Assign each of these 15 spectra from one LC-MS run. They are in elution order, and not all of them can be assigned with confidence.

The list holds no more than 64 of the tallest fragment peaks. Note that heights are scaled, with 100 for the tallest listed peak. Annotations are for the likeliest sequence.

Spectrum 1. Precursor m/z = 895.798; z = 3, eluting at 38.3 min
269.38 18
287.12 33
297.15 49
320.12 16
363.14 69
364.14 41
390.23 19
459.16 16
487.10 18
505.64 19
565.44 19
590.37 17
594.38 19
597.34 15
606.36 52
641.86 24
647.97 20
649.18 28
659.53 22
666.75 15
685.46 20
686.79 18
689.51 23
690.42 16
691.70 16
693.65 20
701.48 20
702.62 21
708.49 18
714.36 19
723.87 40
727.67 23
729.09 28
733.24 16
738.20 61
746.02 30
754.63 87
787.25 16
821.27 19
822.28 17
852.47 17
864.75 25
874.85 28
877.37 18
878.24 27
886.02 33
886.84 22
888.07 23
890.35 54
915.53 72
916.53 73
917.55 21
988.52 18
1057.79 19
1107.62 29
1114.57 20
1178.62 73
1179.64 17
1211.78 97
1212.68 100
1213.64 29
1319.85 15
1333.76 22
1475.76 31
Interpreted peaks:
287.12: b2
390.23: y3
487.10: b4
590.37: y5
606.36: y11(2+)
641.86: y12(2+)
666.75: b13(2+) or b20(3+)
689.51: y6
702.62: b14(2+)
714.36: b6
729.09: b15-H2O(2+)
733.24: b22(3+)
738.20: b15(2+)
754.63: y15(2+)
886.02: b18(2+)
915.53: y8
1107.62: b10
1114.57: y10
1178.62: b11
1179.64: b11 iso1
1211.78: y11
Assignment: (+43.01)-NEAEARPKPAAPGAAPAQPEVTVSQR (confidence 0.80)
Observed mass: 2684.372 Da

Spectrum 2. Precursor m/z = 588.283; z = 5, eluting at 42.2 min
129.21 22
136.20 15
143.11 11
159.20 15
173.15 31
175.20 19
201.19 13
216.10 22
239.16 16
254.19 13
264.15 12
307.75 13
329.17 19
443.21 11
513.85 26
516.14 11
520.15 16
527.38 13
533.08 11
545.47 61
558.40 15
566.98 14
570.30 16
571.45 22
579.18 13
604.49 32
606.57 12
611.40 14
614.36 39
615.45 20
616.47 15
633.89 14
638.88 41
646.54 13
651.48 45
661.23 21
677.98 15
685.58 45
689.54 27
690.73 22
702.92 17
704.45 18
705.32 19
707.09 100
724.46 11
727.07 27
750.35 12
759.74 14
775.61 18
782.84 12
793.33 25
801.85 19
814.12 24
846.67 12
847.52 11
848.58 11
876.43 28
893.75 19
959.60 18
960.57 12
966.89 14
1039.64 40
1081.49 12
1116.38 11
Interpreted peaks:
136.20: imm Y
173.15: a2
175.20: y1
201.19: b2
254.19: b3-H2O
307.75: y6(2+)
527.38: y5
614.36: y6
651.48: y18(3+)
724.46: b7-H2O
727.07: y13(2+)
793.33: b15(2+)
876.43: y8
893.75: b17(2+)
1039.64: y9
Assignment: ISAVQKDEN(+0.98)GADKQVNSIYMMSHSGAR (confidence 0.70); else ISAVQKDENGADKQVN(+0.98)SIYMMSHSGAR (confidence 0.15)
Observed mass: 2936.379 Da

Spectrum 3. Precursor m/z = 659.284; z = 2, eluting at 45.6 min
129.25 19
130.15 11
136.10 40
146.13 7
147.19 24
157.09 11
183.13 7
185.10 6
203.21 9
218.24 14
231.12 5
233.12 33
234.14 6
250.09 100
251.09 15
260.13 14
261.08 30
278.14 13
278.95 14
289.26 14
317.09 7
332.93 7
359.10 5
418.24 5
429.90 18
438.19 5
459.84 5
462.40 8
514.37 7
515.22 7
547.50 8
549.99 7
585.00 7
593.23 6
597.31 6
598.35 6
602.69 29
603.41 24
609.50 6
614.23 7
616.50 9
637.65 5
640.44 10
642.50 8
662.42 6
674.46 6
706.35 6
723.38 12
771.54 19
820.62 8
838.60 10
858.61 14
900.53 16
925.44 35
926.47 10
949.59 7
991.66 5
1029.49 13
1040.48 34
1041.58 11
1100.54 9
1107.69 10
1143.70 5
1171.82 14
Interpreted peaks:
136.10: imm Y
147.19: y1
250.09: a2
260.13: b2-H2O or y2
261.08: b2-NH3
278.14: b2
462.40: y4
593.23: y10-H2O(2+)
706.35: y6-NH3
723.38: y6
838.60: y7
925.44: y8
926.47: y8 iso1
1040.48: y9
1041.58: y9 iso1
Assignment: NYDSN(+0.98)NFSDLK (confidence 0.95)
Share of listed intensity explained: 41%
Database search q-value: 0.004
Observed mass: 1316.553 Da

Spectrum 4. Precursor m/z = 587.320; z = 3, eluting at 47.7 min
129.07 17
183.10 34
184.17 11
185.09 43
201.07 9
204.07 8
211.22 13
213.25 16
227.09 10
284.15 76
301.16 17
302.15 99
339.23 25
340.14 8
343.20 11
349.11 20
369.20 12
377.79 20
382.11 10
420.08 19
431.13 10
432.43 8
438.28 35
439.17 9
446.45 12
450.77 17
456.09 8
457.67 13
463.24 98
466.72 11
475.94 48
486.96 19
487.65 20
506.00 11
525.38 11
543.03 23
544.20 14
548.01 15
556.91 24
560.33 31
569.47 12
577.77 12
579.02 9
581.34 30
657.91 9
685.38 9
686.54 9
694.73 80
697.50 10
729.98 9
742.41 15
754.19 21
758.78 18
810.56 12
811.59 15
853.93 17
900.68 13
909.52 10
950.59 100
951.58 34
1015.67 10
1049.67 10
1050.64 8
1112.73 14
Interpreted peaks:
227.09: b2-H2O
284.15: b3-H2O
302.15: b3
377.79: y7(2+)
446.45: y4
463.24: y13(3+)
475.94: y9(2+)
525.38: y10(2+)
560.33: y5
657.91: b13(2+)
694.73: y13(2+)
697.50: y6
729.98: y14(2+)
758.78: y15(2+)
810.56: b8
950.59: y9
951.58: y9 iso1
1049.67: y10
1050.64: y10 iso1
Assignment: (+27.99)-DTGAPIKVPVGHNTLGR (confidence 0.85)
Share of listed intensity explained: 50%
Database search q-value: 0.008
Observed mass: 1758.938 Da

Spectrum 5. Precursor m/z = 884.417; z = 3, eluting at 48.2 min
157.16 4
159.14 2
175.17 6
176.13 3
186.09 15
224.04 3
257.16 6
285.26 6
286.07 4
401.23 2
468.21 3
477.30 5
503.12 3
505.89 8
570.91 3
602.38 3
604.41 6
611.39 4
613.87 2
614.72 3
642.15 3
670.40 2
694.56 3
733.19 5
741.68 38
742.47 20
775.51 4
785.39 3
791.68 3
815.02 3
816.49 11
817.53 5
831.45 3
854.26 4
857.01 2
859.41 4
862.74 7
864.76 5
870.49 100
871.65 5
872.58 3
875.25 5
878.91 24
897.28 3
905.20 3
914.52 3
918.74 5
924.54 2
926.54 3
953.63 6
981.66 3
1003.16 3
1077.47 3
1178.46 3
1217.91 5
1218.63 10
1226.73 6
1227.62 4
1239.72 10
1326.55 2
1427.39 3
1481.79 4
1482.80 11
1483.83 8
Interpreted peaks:
157.16: y1-H2O
175.17: y1
505.89: y9(2+)
604.41: y5
613.87: y11(2+)
775.51: b6
815.02: y15(2+)
816.49: y7
817.53: y7 iso1
918.74: b16(2+)
953.63: y8
1226.73: y11
1227.62: y11 iso1
1239.72: b10
1326.55: b11
Assignment: (+43.01)-PRSDYLFTSESVSEGHPDKVSDR (confidence 0.55)
Observed mass: 2650.229 Da

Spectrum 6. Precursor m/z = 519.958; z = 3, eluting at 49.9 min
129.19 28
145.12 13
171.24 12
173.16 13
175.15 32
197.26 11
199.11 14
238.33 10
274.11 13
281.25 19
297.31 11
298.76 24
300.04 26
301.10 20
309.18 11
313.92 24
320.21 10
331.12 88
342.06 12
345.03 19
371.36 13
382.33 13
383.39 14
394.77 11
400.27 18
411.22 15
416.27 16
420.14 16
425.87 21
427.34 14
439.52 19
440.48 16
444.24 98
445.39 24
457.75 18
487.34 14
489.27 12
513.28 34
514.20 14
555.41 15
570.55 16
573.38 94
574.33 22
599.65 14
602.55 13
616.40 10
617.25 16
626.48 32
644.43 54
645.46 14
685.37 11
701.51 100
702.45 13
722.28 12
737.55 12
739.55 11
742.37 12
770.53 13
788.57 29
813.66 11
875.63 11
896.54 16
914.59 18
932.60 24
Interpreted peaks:
145.12: a1
173.16: b1
175.15: y1
274.11: y2
331.12: y3
382.33: b3-H2O
394.77: y8(2+)
400.27: b3
427.34: y4-NH3
444.24: y4
445.39: y4 iso1
457.75: b9(2+) or y10-H2O(2+)
513.28: b4
555.41: y5-H2O
573.38: y5
574.33: y5 iso1
626.48: b5
644.43: y6
645.46: y6 iso1
701.51: y7
702.45: y7 iso1
770.53: b7
788.57: y8
875.63: y9
914.59: b9
932.60: y10
Assignment: (+57.02)-DKVIIGSSGAELGVR (confidence 0.75)
Observed mass: 1556.852 Da

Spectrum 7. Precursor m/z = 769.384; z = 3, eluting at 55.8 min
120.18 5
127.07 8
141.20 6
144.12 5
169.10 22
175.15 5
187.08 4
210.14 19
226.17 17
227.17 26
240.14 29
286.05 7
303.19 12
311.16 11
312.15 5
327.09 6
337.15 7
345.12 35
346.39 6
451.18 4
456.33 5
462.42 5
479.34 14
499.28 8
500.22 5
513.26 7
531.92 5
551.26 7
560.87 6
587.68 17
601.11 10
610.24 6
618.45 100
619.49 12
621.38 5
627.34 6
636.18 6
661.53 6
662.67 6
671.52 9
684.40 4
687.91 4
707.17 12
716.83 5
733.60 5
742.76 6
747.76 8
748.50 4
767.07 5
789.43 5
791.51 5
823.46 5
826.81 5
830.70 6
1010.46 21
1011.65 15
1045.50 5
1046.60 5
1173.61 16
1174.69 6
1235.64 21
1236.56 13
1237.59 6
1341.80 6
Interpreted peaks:
120.18: imm F
311.16: b2
327.09: y4-H2O
345.12: y4
499.28: b4
513.26: y6
587.68: b10(2+)
671.52: b12(2+)
707.17: b13(2+)
823.46: y10
1045.50: b9
1173.61: b10
1174.69: b10 iso1
Assignment: (+57.02)-RPGMPSFSQQPAAAPAAAPAPAAS (confidence 0.70)
Observed mass: 2305.130 Da

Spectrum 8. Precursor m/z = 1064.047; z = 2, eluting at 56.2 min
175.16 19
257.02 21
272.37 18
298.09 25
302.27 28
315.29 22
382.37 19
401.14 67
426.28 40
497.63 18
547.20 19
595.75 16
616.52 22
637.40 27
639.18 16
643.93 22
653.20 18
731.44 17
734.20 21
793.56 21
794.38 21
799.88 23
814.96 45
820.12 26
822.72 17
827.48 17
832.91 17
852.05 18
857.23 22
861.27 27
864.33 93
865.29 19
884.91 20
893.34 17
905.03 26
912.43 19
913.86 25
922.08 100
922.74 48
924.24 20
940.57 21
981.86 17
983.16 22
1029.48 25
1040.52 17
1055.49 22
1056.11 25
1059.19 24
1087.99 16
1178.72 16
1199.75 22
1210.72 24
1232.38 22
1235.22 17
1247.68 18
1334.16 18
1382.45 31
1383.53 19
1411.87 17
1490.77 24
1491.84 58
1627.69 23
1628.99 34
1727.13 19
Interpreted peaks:
175.16: y1
302.27: b3
401.14: b4
637.40: b6
864.33: y17(2+)
1210.72: b12
1247.68: y13
1490.77: y15
1627.69: y16
1727.13: y17
Assignment: AVMVVHNETATGVTSN(+0.98)IGAVR (confidence 0.40)
Observed mass: 2126.079 Da

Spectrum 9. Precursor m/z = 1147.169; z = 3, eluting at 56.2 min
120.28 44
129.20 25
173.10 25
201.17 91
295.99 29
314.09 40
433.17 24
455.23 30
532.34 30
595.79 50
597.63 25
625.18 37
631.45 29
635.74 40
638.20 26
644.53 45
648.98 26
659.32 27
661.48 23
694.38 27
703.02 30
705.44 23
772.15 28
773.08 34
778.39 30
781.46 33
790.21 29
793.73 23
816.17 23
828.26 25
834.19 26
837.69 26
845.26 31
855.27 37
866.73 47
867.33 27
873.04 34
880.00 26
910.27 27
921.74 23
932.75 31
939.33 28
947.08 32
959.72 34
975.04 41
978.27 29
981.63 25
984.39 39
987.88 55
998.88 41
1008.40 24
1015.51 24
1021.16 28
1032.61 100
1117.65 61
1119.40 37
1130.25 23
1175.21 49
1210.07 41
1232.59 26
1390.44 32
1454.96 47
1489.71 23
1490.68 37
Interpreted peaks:
120.28: imm F
129.20: y1-H2O
173.10: a2
201.17: b2
314.09: b3
433.17: a4
532.34: b5
661.48: b6
867.33: b18(2+)
1032.61: y21(2+)
1117.65: y23(2+)
1175.21: y24(2+)
1390.44: y28(2+)
1454.96: y29(2+)
1490.68: y14
Assignment: EALFAEDDEADAVTGGAATDEKPSESNN(+0.98)EAAADK (confidence 0.35); else EALFAEDDEADAVTGGAATDEKPSESN(+0.98)NEAAADK (confidence 0.20); else EALFAEDDEADAVTGGAATDEKPSESNNEAAADK at M+1 (confidence 0.10)
Observed mass: 3438.485 Da

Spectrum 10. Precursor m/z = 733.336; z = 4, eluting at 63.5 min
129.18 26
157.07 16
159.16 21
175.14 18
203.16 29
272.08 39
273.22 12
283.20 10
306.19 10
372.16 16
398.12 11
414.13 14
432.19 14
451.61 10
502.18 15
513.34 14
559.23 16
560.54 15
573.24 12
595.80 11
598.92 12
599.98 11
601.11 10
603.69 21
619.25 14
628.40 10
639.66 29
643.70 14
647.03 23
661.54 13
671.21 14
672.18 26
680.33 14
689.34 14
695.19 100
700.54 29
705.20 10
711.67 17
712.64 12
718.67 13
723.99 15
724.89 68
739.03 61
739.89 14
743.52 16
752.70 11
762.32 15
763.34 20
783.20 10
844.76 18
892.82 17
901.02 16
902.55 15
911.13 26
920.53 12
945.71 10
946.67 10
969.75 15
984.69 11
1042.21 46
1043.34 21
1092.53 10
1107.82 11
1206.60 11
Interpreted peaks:
129.18: y1-H2O
159.16: imm W
175.14: a2
203.16: b2
414.13: b4-H2O
432.19: b4
502.18: y4
661.54: y11(2+)
695.19: y18(3+)
705.20: y12(2+)
739.03: y19(3+)
743.52: y6
901.02: y15(2+)
945.71: y8
1042.21: y18(2+)
1092.53: y9
1107.82: y19(2+)
1206.60: y10
Assignment: SDDNWVMPGKNYDSN(+0.98)NFSDLKQINK (confidence 0.90); else SDDNWVMPGKNYDSNN(+0.98)FSDLKQINK (confidence 0.05)
Share of listed intensity explained: 36%
Observed mass: 2929.315 Da

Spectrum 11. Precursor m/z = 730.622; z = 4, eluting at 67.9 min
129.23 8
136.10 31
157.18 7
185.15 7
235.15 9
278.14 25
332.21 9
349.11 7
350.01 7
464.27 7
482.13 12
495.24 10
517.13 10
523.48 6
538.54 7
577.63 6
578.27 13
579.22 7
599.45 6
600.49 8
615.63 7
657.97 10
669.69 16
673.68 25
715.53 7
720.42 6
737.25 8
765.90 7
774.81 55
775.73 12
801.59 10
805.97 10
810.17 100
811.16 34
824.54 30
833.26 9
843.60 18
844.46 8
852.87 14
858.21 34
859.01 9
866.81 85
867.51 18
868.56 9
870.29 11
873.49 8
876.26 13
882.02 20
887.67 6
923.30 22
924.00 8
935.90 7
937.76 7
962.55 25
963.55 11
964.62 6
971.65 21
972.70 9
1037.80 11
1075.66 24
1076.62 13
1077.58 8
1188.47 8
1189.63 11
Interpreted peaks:
129.23: y1-H2O
136.10: imm Y
278.14: b2
332.21: y3 or b3-NH3
482.13: b9(2+)
495.24: y4
538.54: b10(2+)
578.27: y15(3+)
673.68: y11(2+)
774.81: y13(2+)
810.17: y14(2+)
824.54: y22(3+)
843.60: y7
844.46: y7 iso1
858.21: y23(3+)
866.81: y15(2+)
923.30: y16(2+)
935.90: y25(3+)
962.55: b9
963.55: b9 iso1
971.65: y8
972.70: y8 iso1
1075.66: b10
1076.62: b10 iso1
Assignment: (+43.01)-AYATGPDKDLLLASDFNIKNPHYGQK (confidence 0.55); else AYATGPDK(+43.01)DLLLASDFNIKNPHYGQK (confidence 0.05)
Observed mass: 2918.459 Da

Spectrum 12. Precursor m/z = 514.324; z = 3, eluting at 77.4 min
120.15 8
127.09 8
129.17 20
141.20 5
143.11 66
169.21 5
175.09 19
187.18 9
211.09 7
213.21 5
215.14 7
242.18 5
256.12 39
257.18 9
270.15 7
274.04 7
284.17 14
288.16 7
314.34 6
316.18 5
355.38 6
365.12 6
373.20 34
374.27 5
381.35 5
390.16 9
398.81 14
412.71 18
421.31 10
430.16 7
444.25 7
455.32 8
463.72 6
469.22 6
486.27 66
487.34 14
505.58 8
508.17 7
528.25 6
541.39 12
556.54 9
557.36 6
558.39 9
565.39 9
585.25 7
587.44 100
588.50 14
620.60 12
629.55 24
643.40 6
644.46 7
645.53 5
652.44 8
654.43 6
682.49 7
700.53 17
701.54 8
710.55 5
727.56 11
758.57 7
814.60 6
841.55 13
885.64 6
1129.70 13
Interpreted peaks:
120.15: imm F
143.11: a1
175.09: y1
187.18: y3(2+)
256.12: a2 or y2-H2O
274.04: y2
284.17: b2
373.20: y3
374.27: y3 iso1
398.81: y7-H2O(2+)
421.31: b7(2+)
486.27: y4
487.34: y4 iso1
528.25: b9(2+)
556.54: y10-H2O(2+)
565.39: y10(2+)
587.44: y5
588.50: y5 iso1
620.60: y11-H2O(2+)
629.55: y11(2+)
682.49: y6-H2O
700.53: y6
701.54: y6 iso1
727.56: b6
814.60: y7
841.55: b7
885.64: y8
1129.70: y10
Assignment: (+57.02)-ILKPFANLTIVVR (confidence 0.65)
Observed mass: 1539.950 Da

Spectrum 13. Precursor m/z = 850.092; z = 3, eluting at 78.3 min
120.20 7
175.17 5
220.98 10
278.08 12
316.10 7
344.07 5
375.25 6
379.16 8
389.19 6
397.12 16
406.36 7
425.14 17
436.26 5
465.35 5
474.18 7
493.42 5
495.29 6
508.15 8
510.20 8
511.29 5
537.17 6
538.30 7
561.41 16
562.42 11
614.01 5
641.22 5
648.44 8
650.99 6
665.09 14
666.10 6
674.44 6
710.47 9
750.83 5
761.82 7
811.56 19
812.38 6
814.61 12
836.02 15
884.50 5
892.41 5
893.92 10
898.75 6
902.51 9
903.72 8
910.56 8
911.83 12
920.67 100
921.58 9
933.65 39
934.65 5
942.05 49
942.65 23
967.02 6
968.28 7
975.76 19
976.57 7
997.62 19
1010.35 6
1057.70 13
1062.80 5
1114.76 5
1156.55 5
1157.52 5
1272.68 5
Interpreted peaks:
120.20: imm F
175.17: y1
220.98: b2
278.08: b3
397.12: a4
406.36: y7(2+)
425.14: b4
474.18: y4
538.30: b5
561.41: y5
648.44: b6-H2O
674.44: y6
811.56: y7
812.38: y7 iso1
836.02: y15(2+)
893.92: y16(2+)
910.56: y8
942.05: y17(2+)
1057.70: y9
1062.80: y19(2+)
1156.55: y10
Assignment: GYGFIQPDNGGK(+43.01)DVFVHISAVER (confidence 0.85)
Share of listed intensity explained: 35%
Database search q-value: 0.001
Observed mass: 2547.254 Da

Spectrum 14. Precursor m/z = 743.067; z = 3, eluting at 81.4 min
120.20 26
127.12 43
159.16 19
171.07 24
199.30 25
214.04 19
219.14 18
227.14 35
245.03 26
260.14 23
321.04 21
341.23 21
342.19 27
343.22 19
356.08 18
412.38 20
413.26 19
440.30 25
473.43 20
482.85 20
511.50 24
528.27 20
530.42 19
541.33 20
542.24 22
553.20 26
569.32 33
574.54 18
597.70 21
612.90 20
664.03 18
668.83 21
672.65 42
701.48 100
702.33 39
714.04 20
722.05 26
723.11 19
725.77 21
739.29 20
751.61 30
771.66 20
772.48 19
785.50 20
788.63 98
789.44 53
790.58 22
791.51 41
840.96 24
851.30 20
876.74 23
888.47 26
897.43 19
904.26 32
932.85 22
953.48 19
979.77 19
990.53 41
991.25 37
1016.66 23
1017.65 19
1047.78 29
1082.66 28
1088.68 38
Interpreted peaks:
227.14: b2
260.14: y2
341.23: b3
440.30: b4
541.33: a5
569.32: b5
701.48: y7
702.33: y7 iso1
722.05: y14(2+)
785.50: b7
788.63: y8
789.44: y8 iso1
1016.66: y10
1017.65: y10 iso1
Assignment: ILNVEDTPSK(+43.01)AEVSGAEALLK (confidence 0.85)
Share of listed intensity explained: 31%
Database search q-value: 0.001
Observed mass: 2226.179 Da

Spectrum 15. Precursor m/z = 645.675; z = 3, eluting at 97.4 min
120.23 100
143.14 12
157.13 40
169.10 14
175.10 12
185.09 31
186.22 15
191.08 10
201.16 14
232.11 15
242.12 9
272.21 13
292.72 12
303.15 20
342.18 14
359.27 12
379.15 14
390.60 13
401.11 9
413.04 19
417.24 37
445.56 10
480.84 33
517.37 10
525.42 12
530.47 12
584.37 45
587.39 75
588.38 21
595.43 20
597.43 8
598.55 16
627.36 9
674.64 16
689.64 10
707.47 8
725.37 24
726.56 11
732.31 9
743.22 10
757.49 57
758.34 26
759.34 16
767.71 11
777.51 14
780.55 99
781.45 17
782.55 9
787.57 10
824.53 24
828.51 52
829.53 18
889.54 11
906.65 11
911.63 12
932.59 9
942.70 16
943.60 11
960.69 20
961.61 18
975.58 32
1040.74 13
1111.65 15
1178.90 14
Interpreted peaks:
120.23: imm F
157.13: a2 or y1-H2O
175.10: y1
185.09: b2
232.11: y2
272.21: b3
303.15: y3
417.24: y4
480.84: b10(2+)
530.47: y5
587.39: y6
588.38: y6 iso1
627.36: y7-NH3
757.49: y8
758.34: y8 iso1
828.51: y9
829.53: y9 iso1
889.54: b9
932.59: y19(2+)
975.58: y10
Assignment: ALSFN(+0.98)GLANAFAIGGINAGR (confidence 0.90)
Share of listed intensity explained: 47%
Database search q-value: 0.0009
Observed mass: 1934.003 Da

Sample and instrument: In terms of species, the sample is from Methylorubrum extorquens PA1. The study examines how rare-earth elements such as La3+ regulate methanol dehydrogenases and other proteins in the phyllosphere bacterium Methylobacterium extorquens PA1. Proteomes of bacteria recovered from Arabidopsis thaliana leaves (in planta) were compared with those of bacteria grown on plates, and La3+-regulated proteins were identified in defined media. Conditions of this sample: strain: PA1; material: bacterial cells. Digestion: trypsin. Acquisition details: instrument Orbitrap Fusion, fragmentation HCD. Fragments were measured at unit resolution, so match them within 0.5 m/z.